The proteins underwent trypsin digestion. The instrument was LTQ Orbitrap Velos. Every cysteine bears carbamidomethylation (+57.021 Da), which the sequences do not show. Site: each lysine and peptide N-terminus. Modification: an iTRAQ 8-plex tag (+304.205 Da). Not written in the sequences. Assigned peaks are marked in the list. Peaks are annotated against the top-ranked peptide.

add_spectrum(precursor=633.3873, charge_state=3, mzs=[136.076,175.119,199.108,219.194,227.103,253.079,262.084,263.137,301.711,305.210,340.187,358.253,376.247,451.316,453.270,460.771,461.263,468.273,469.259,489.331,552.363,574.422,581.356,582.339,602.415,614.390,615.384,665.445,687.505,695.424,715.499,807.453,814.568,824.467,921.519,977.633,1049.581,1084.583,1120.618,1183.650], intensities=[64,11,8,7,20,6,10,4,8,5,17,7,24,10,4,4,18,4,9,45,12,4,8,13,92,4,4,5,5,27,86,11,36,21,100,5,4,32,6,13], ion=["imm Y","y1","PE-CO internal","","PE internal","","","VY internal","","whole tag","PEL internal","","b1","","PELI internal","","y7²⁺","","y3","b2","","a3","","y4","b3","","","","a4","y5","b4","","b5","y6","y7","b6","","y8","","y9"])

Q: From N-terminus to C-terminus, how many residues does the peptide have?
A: 13 residues.

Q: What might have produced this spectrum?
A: AILLVYPELIFFR
ID confidence: secure, 99%

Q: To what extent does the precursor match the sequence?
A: That is an error of +0.9 ppm, since the calculated m/z is 633.3867.

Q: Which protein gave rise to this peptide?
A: Ankyrin repeat protein (PTTT1_LOCUS10021, A0A8J9S233), residues 72 to 84.

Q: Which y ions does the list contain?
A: y1, y3, y4, y5, y6, y7, y8 and y9.